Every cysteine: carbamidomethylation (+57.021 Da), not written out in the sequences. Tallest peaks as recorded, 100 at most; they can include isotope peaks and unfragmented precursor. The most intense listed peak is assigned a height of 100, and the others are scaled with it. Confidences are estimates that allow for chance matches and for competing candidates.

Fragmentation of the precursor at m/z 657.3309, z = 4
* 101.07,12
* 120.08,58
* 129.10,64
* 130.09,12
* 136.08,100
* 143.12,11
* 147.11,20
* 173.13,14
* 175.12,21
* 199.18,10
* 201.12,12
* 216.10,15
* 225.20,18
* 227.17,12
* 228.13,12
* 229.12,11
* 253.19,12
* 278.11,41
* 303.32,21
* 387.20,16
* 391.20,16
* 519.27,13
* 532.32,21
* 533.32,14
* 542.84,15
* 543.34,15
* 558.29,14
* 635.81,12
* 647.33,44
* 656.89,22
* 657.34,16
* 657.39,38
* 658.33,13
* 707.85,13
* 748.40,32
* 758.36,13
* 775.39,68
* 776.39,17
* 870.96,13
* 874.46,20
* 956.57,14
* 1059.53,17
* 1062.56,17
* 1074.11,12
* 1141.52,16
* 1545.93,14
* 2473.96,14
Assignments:
175.12: y(1) +R
519.27: y(4) +NVM
647.33: y(5) +Q
775.39: y(6) +Q
874.46: y(7) +V
1059.53: y(9) +NA
278.11: b(2) +YN
391.20: b(3) +L
758.36: y(6)-17
558.29: b(5)-17
173.13: internal-LS-28
199.18: internal-LL-28
201.12: internal-LS
216.10: internal-QS
227.17: internal-LL
228.13: internal-NL
101.07: imm Q
136.08: imm Y
776.39: y(6) 13C
Rank 1: YNLLAQSGSYALSQANAVQQNVMR [90%]
Elemental formula: C112H180N34O37S | Calculated monoisotopic mass: 2625.2969 Da | Cleavages seen: 8 of 23 | Source protein: Flagellin (NAMH_1612, B9L6L1) | Observed mass: 2625.294 Da | Order not shown by the fragments: Y1-N2, L4-A15, N16-A17, N21-M23

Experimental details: Organism(s): Nautilia sp. PV-1. Conditions of this sample: strain: PV-1; material: cells; genome: NZ_CP026530. Proteins were digested with trypsin. These spectra were measured on Q Exactive HF.